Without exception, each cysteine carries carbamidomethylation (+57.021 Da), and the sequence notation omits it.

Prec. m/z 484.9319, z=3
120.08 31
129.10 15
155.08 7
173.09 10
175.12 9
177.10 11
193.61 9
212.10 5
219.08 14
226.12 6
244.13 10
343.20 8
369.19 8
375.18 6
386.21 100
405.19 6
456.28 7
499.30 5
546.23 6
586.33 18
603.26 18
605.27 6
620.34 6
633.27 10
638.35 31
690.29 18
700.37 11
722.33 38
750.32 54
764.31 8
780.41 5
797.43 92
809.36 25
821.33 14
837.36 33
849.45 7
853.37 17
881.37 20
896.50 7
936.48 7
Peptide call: EAIDKVPNSLPNR
Est. probability: 99%
Next best: none found
Molecular formula: C62H105N19O21; Observed mass: 1451.774 Da; Residues the ladder does not order: E1-K5, P11-N12
What each peak is:
120.08 31 none
129.10 15 none
155.08 7 none
173.09 10 a2
175.12 9 y1
177.10 11 none
193.61 9 y3(2+)
212.10 5 int(PN)
219.08 14 none
226.12 6 none
244.13 10 int(DK)
343.20 8 int(DKV)
369.19 8 y3-NH3
375.18 6 none
386.21 100 y3
405.19 6 none
456.28 7 int(IDKV)
499.30 5 y4
546.23 6 none
586.33 18 y5
603.26 18 none
605.27 6 none
620.34 6 none
633.27 10 none
638.35 31 b6-H2O
690.29 18 none
700.37 11 y6
722.33 38 none
750.32 54 none
764.31 8 none
780.41 5 y7-NH3
797.43 92 y7
809.36 25 none
821.33 14 none
837.36 33 none
849.45 7 b8-H2O
853.37 17 none
881.37 20 none
896.50 7 y8
936.48 7 b9-H2O

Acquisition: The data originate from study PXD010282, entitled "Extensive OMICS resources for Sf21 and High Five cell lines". The study covers Spodoptera frugiperda and Trichoplusia ni. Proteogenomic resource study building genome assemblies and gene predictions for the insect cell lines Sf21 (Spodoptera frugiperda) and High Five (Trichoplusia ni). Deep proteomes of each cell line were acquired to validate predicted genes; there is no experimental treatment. Digested with trypsin. The peak lists were processed by MaxQuant, which moves fragments of known charge to their 1+ m/z.